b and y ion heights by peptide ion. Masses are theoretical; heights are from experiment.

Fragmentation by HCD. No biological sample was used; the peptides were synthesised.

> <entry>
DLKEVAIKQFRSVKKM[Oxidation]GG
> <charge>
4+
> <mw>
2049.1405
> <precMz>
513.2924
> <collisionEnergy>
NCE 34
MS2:
133.061[4] (y2),
229.118[10] (b2),
280.096[6] (y3),
357.213[5] (b3),
408.191[3] (y4),
427.908[5] (y11^3),
443.594[2] (b11^3),
465.603[3] (y12^3),
486.256[12] (b4),
489.282[6] (y13^3),
513.282[100] (y9^2),
522.305[5] (y14^3),
536.286[5] (y5),
565.319[10] (y15^3),
577.311[23] (y10^2),
585.324[12] (b5),
608.017[37] (y16^3),
641.358[33] (y11^2),
656.361[15] (b6),
697.900[14] (y12^2),
733.419[9] (y13^2),
769.445[3] (b7),
782.953[6] (y14^2),
847.475[7] (y15^2)
$$$$

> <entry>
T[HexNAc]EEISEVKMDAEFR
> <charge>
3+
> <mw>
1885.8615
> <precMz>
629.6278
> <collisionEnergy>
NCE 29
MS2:
175.119[5] (y1),
322.187[30] (y2),
448.718[4] (y7^2),
451.230[3] (y3),
498.253[4] (y8^2),
522.267[25] (y4),
606.290[29] (y10^2),
637.294[16] (y5),
662.832[35] (y11^2),
727.353[100] (y12^2),
768.334[34] (y6),
791.875[13] (y13^2),
896.429[45] (y7),
995.498[28] (y8),
1124.541[16] (y9),
1211.573[47] (y10),
1324.657[11] (y11),
1453.699[13] (y12)
$$$$

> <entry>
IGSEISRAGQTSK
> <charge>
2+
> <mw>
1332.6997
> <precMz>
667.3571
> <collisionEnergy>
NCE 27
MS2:
147.113[30] (y1),
171.113[7] (b2),
234.145[49] (y2),
258.145[7] (b3),
335.193[40] (y3),
387.187[21] (b4),
474.267[7] (y9^2),
500.271[21] (b5),
520.273[9] (y5),
582.304[70] (y11^2),
591.310[12] (y6),
610.815[100] (y12^2),
743.405[26] (b7),
834.443[58] (y8),
947.527[37] (y9),
999.522[47] (b10),
1076.569[9] (y10),
1100.569[30] (b11),
1187.601[44] (b12),
1220.623[12] (y12)
$$$$

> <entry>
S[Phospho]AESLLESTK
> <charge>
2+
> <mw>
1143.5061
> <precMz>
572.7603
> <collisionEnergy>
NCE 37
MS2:
147.113[55] (y1),
239.043[5] (b2),
248.160[26] (y2),
335.193[64] (y3),
368.085[8] (b3),
464.235[41] (y4),
577.319[63] (y5),
690.403[28] (y6),
777.435[100] (y7),
906.478[21] (y8),
977.515[5] (y9)
$$$$

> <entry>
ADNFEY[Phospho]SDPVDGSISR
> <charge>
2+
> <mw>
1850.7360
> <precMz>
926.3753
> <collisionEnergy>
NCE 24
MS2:
175.119[4] (y1),
262.151[15] (y2),
301.114[20] (b3),
375.235[11] (y3),
448.183[13] (b4),
462.267[4] (y4),
519.289[32] (y5),
577.225[15] (b5),
634.315[37] (y6),
733.384[3] (y7),
776.322[31] (y13^2),
820.255[24] (b6),
830.437[100] (y8),
833.343[13] (y14^2),
907.287[5] (b7),
945.464[24] (y9),
1022.314[36] (b8),
1032.496[53] (y10),
1218.435[8] (b10),
1275.525[46] (y11),
1404.568[28] (y12),
1551.636[4] (y13)
$$$$

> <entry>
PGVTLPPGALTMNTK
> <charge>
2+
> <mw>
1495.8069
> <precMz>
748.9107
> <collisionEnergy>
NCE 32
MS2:
147.113[15] (y1),
155.081[33] (b2),
248.160[9] (y2),
254.150[22] (b3),
355.198[75] (b4),
466.747[4] (y9^2),
468.282[14] (b5),
515.273[14] (y10^2),
565.334[10] (b6),
719.409[5] (b8),
790.446[15] (b9),
835.434[9] (y8),
903.530[13] (b10),
932.487[15] (y9),
1029.540[100] (y10),
1142.624[10] (y11),
1399.761[4] (y14)
$$$$

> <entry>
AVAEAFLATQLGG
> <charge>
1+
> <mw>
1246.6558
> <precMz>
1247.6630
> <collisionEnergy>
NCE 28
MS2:
371.193[15] (b4),
442.230[14] (b5),
589.298[78] (b6),
702.382[100] (b7),
773.419[74] (b8),
874.467[46] (b9),
1002.525[49] (b10),
1115.609[72] (b11),
1172.631[19] (b12)
$$$$

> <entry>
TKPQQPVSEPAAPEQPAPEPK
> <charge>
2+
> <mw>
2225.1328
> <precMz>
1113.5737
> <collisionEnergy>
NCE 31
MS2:
147.113[2] (y1),
230.150[8] (b2),
244.166[67] (y2),
373.208[1] (y3),
470.261[59] (y4),
541.298[6] (y5),
583.320[22] (b5),
616.320[5] (y12^2),
638.351[64] (y6),
680.373[2] (b6),
779.441[8] (b7),
794.902[2] (b15^2),
822.417[5] (y16^2),
866.473[3] (b8),
878.947[1] (b17^2),
886.447[7] (y17^2),
895.452[2] (y8),
992.505[81] (y9),
995.516[22] (b9),
999.002[49] (y19^2),
1063.050[5] (y20^2),
1063.542[23] (y10),
1092.568[3] (b10),
1134.579[5] (y11),
1163.605[5] (b11),
1231.632[100] (y12),
1234.643[23] (b12),
1360.674[17] (y13),
1447.706[27] (y14),
1460.738[3] (b14),
1546.775[6] (y15),
1588.797[8] (b15),
1643.828[77] (y16),
1756.886[7] (b17),
1771.886[3] (y17),
1982.982[2] (b19)
$$$$